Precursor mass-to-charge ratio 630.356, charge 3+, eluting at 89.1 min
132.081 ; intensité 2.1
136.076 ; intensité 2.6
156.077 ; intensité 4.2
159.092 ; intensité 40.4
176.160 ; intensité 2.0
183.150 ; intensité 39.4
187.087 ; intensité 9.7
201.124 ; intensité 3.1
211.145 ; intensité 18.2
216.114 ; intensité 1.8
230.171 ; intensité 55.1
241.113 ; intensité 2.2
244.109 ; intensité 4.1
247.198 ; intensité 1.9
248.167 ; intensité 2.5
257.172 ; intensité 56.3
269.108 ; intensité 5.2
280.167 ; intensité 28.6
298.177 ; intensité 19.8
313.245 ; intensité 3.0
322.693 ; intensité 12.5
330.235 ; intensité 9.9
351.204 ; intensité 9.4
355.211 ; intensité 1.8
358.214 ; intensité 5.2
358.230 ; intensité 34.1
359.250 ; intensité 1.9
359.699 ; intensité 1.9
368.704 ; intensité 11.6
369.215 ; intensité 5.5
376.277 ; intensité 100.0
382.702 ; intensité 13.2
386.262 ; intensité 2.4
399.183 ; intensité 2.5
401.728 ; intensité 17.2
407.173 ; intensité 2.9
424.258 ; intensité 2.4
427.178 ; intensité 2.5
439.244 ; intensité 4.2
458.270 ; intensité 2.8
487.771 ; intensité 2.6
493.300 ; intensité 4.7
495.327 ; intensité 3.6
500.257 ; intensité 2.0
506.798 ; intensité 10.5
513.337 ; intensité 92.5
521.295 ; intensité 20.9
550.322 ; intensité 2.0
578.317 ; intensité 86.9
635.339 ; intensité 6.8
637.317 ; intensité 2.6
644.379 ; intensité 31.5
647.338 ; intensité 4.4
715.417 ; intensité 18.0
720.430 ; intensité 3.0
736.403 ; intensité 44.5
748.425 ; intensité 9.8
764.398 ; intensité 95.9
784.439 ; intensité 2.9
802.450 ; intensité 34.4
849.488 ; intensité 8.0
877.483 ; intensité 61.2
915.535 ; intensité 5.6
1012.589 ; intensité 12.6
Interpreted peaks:
376.28,y1
513.34,y2
257.17,y2^2+
644.38,y3
322.69,y3^2+
715.42,y4
358.21,y4^2+
802.45,y5
401.73,y5^2+
915.54,y6
458.27,y6^2+
1012.59,y7
506.80,y7^2+
358.23,b1
521.30,b2
578.32,b3
764.40,b4
877.48,b5
359.25,y1-17
495.33,y2-18
784.44,y5-18
330.24,a1
493.30,a2
550.32,a3
736.40,a4
849.49,a5
183.15,int(LP-28)
201.12,int(IS)
211.15,int(LP)
216.11,int(GW-28)
241.11,int(MH-28)
244.11,int(GW)
269.11,int(MH)
280.17,int(PIS-18)
298.18,int(PIS)
369.22,int(PISA)
407.17,int(YGW)
427.18,int(SAMH)
500.26,int(PISAM)
637.32,int(PISAMH)
136.08,Imm-Y
159.09,Imm-W
230.17,whole tag
Suggested sequence: (tmt)-QYGWLPISAMHK(tmt) - very high, 99%
Modifications: a TMT 6/10/11-plex tag on the N-terminus and a TMT 6/10/11-plex tag on K12
Explained intensity: 91%
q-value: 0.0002
Observed mass: 1888.046 Da
Residues the ladder does not order: none

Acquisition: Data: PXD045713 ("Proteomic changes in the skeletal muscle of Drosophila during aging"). This one is from Drosophila melanogaster. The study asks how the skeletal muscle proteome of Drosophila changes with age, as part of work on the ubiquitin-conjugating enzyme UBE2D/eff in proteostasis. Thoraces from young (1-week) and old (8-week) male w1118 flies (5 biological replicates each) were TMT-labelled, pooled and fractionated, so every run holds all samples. The sample: run type: fraction series; strain: w1118; material: thorax (skeletal muscle), male; mixed conditions: age 1 week and 8 weeks; fraction: 15. Protein cleavage by trypsin. Instrument: Orbitrap Fusion (fragmentation by HCD).